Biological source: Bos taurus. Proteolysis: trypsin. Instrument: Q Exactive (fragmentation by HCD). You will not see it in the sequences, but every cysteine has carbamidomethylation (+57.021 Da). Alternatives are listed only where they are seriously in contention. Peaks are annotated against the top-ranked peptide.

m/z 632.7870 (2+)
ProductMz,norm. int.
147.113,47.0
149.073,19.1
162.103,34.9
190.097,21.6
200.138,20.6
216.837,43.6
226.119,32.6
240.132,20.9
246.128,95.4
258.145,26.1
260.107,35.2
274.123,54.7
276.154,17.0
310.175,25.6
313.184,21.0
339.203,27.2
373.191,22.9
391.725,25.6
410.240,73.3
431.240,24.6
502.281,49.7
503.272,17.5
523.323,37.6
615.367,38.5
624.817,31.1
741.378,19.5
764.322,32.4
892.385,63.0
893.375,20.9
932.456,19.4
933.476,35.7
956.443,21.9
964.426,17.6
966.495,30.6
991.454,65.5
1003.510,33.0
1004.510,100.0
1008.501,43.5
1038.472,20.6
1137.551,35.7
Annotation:
| m/z | ion |
|---|---|
| 246.128 | a2 |
| 274.123 | b2 |
| 373.191 | b3 |
| 764.322 | y6 |
| 892.385 | y7 |
| 991.454 | y8 |
Interpretation: CLVQEEMEAR
Confidence: 90%
Modifications: only the fixed ones; Molecular formula: C50H85N15O19S2; Theoretical neutral mass: 1263.5588 Da; Error: +0.5 ppm; Order not shown by the fragments: C1-L2, E5-R10